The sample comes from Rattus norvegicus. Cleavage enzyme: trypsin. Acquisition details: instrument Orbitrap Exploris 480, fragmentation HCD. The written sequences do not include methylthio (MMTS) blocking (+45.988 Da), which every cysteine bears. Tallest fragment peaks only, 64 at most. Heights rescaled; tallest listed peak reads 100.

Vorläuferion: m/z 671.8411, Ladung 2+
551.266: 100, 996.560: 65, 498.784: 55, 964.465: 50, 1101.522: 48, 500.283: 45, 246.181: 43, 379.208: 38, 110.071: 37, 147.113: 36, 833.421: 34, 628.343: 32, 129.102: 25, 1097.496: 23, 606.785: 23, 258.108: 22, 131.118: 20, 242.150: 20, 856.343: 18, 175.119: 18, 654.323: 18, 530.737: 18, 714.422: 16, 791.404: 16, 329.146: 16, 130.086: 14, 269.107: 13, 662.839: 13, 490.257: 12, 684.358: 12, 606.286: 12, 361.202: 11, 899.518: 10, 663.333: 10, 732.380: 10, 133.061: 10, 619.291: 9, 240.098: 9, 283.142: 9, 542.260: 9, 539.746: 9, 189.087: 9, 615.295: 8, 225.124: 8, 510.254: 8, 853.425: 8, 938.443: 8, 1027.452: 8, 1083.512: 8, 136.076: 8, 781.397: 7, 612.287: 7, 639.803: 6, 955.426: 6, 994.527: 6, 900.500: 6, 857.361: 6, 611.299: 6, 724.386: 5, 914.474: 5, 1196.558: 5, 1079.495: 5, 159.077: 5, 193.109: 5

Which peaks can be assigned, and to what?
147.113 -> y1+ | 246.181 -> y2+ | 361.202 -> y3+ | 490.257 -> y4+ | 619.291 -> y5+ | 732.380 -> y6+ | 833.421 -> y7+ | 964.465 -> y8+ | 1101.522 -> y9+ | 551.266 -> y9++ | 615.295 -> y10++ | 242.150 -> b2+ | 379.208 -> b3+ | 510.254 -> b4+ | 611.299 -> b5+ | 724.386 -> b6+ | 853.425 -> b7+ | 1097.496 -> b9+ | 1196.558 -> b10+ | 129.102 -> y1-H2O+ | 130.086 -> y1-NH3+ | 1083.512 -> y9-H2O+ | 542.260 -> y9-H2O++ | 606.286 -> y10-H2O++ | 606.785 -> y10-NH3++ | 225.124 -> b2-NH3+ | 1079.495 -> b9-H2O+ | 662.839 -> prec-H2O++ | 663.333 -> prec-NH3++ | 269.107 -> internal HM | 110.071 -> imm H

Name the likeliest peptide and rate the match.
LQHMTLEEDVK
How sure: very high

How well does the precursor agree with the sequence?
We calculate m/z 671.8372, so the error is +5.8 ppm.

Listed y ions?
y1, y2, y3, y4, y5, y6, y7, y8, y9 and y10.

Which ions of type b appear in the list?
b2, b3, b4, b5, b6, b7, b9 and b10.